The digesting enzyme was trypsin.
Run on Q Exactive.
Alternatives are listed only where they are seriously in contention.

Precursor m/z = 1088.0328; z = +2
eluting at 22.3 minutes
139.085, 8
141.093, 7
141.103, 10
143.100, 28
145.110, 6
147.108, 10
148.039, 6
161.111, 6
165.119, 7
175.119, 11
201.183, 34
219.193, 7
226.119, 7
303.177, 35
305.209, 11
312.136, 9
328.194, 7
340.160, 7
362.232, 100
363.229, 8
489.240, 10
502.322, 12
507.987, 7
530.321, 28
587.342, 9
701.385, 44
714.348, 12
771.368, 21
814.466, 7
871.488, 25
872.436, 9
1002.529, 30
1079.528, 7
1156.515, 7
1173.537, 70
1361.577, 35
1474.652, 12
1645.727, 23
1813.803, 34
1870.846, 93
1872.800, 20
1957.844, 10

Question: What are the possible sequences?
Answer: (itraq8)-GPAGNIGMPGM(ox)TGPQGEAGR
How sure: 0.95
Lower-ranked matches: -

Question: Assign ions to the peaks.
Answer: 175.119 [y1]; 226.119 [int(PQ)]; 303.177 [y3]; 305.209 [intact tag]; 340.160 [int(PAGN)]; 362.232 [b1]; 489.240 [y5]; 502.322 [a3]; 530.321 [b3]; 587.342 [b4]; 701.385 [b5]; 714.348 [y7]; 771.368 [y8]; 814.466 [b6]; 871.488 [b7]; 1002.529 [b8]; 1079.528 [precursor-NH3(2+)]; 1156.515 [y12-NH3]; 1173.537 [y12]; 1361.577 [y14]; 1474.652 [y15]; 1645.727 [y17]; 1813.803 [y19]